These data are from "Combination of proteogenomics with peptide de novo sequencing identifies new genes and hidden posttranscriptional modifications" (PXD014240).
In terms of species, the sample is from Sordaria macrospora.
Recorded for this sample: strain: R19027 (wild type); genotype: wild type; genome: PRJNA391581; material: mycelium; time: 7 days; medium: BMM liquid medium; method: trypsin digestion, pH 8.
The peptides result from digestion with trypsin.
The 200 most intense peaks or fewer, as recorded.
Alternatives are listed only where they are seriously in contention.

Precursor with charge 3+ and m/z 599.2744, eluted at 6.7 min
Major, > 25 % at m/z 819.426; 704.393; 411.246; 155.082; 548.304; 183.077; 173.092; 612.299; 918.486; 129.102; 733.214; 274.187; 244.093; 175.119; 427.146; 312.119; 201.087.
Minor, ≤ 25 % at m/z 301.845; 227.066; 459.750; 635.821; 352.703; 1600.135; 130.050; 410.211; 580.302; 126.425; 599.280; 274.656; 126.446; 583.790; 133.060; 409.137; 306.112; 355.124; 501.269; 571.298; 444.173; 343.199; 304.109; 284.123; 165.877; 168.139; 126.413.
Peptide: EAEDQGTM(ox)VN(deam)GVHHVR, confident, 99%
Mods: oxidation on M8 and deamidation on N10
Chemical formula: C72H114N24O28S
Monoisotopic mass: 1794.7955 Da
Mass error: +3.3 ppm
Explained intensity: 72%
Bonds covered: 10 of 15
Source protein: FAD/NAD(P)-binding domain-containing protein (SMACR_08958, A0A8S8ZAP4)
Residues: 510-525
Organism: Sordaria macrospora
Residues the ladder does not order: E1-A2, E3-Q5, T7-M8, G11-V12
Annotation:
m/z 175.119: y1
m/z 274.187: y2
m/z 411.246: y3
m/z 548.304: y4
m/z 274.656: y4(2+)
m/z 704.393: y6
m/z 352.703: y6(2+)
m/z 819.426: y7
m/z 410.211: y7(2+)
m/z 918.486: y8
m/z 459.750: y8(2+)
m/z 583.790: y10(2+)
m/z 612.299: y11(2+)
m/z 201.087: b2
m/z 580.302: y11-64(2+)
m/z 183.077: b2-18
m/z 312.119: b3-18
m/z 427.146: b4-18
m/z 173.092: a2
m/z 244.093: internal DQ
m/z 306.112: internal GTM(ox)
m/z 444.173: internal AEDQ